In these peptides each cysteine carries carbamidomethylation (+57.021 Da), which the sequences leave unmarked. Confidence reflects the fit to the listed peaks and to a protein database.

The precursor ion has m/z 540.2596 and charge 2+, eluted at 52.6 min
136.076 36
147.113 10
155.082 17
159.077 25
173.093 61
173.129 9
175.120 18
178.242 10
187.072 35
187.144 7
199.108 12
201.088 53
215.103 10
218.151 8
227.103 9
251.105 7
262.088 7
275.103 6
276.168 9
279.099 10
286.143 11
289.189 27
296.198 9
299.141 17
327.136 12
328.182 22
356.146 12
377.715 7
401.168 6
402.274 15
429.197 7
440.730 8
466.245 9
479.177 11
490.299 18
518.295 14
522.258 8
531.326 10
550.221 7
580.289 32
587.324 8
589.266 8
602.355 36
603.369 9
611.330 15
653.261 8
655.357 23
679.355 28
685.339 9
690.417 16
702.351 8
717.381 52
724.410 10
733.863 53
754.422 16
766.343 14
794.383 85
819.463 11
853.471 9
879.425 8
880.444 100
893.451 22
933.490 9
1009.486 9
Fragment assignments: 175.120 -> y1 +R, 466.245 -> y3 +YQ, 580.289 -> y4 +N, 679.355 -> y5 +V, 794.383 -> y6 +D, 893.451 -> y7 +V, 187.072 -> b2 +DA, 286.143 -> b3 +V, 401.168 -> b4 +D, 159.077 -> a2, 136.076 -> imm Y
Plausible peptides:
- DAVDVNYQR - very strong, 99%
Mods: none
Molecular formula: C45H70N14O17
Calculated mass: 1078.5043 Da
Precursor mass error: +0.3 ppm
Explained intensity: 26%
Bond coverage: 6 of 8
Source protein: AMP deaminase (ampd-1, A0A2C9C377)
Residues: 290-298
Taxon: Caenorhabditis elegans
Precursor neutral mass: 1078.505 Da
Order not fixed by the main ion series: D1-A2, Y7-Q8
Further peaks fit a co-eluting peptide: AEYDAEIAAK (2+, m/z 540.76): 147.113 -> y1, 201.088 -> b2, 218.151 -> y2, 289.189 -> y3, 402.274 -> y4, 479.177 -> b4, 550.221 -> b5, 602.355 -> y6, 717.381 -> y7, 880.444 -> y8, 1009.486 -> y9

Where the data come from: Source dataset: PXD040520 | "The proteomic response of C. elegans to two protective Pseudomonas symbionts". organism=Caenorhabditis elegans. Sample details: material: whole body; genotype: wild type; treatment: Escherichia coli OP50 (control); time: 12 h post L4 (young adult); medium: peptone-free medium plates. Protease for the digest: trypsin. Data were collected with HCD fragmentation on Orbitrap Fusion Lumos.